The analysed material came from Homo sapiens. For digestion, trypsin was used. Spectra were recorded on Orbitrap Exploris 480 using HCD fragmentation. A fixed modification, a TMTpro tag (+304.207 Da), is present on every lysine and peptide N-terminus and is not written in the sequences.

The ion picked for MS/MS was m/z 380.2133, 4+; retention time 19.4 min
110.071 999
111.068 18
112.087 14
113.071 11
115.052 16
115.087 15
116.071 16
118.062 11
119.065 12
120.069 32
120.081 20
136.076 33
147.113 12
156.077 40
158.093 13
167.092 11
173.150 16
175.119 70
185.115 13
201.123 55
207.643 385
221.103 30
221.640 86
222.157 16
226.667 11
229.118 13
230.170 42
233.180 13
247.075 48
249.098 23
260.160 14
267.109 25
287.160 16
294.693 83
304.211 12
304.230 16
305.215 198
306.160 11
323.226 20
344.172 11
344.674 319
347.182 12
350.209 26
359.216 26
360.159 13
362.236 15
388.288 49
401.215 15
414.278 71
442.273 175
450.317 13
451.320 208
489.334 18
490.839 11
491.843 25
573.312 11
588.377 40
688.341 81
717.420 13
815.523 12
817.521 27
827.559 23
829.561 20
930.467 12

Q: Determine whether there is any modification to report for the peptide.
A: No, nothing to report.

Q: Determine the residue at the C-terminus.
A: K (lysine).

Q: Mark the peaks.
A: [(451.320, "y1 +K"), (588.377, "y2 +H"), (294.693, "y2^2"), (717.420, "y3 +E"), (359.216, "y3^2"), (442.273, "b1 +H"), (221.640, "b1^2"), (573.312, "b2 +M"), (287.160, "b2^2"), (688.341, "b3 +D"), (344.674, "b3^2"), (401.215, "b4^2 +L"), (930.467, "b5 +E"), (350.209, "y3-H2O^2"), (414.278, "a1"), (201.123, "DL-CO internal"), (229.118, "DL internal"), (247.075, "MD internal"), (249.098, "EH-H2O internal"), (267.109, "EH internal"), (360.159, "MDL internal"), (110.071, "imm(H)"), (305.215, "cleaved tag")]

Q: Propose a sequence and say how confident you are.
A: HMDLEHK 99%

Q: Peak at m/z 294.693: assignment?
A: The m/z 294.693 peak is y2^2, meaning the last 2 residues (HK), charge 2+.

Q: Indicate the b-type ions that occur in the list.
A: b1, b2, b3, b4 and b5.

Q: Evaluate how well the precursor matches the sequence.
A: The computed m/z is 380.2152; the error is therefore -5.0 ppm.